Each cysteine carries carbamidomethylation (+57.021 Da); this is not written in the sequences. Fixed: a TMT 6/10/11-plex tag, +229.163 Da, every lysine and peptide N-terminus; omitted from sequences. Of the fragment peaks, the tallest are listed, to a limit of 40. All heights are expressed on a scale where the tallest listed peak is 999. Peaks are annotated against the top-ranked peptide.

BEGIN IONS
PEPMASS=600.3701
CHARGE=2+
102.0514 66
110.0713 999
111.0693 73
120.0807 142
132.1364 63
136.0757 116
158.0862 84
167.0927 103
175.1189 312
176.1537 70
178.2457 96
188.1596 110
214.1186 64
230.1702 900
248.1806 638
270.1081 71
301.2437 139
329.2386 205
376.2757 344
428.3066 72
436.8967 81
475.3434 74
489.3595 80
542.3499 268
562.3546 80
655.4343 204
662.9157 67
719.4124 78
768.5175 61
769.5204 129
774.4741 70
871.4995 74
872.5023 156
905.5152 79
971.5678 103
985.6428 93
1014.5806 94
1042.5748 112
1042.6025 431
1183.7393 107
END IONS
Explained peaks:
| m/z | ion |
|---|---|
| 175.1189 | y1 +R |
| 871.4995 | y7 |
| 329.2386 | b1 +V |
| 428.3066 | b2 +V |
| 542.3499 | b3 +N |
| 655.4343 | b4 +L |
| 768.5175 | b5 +L |
| 301.2437 | a1 |
| 230.1702 | whole tag |
Top candidate: VVNLLQER
Match confidence: very strong, 99%
Molecular formula: C50[13C]4H95N14[15N]O15; Calculated mass: 1198.7237 Da; Precursor error: +1.7 ppm; From protein: Protein transport protein Sec24A (SEC24A, O95486); Position in protein: 350-357; Taxon: Homo sapiens; Measured neutral mass: 1198.726 Da

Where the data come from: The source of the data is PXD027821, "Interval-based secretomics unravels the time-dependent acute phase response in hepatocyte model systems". Taxon: Homo sapiens. Conditions of this sample: material: secretome (cell culture supernatant). The proteins had been digested by trypsin. Acquisition instrument: Q Exactive.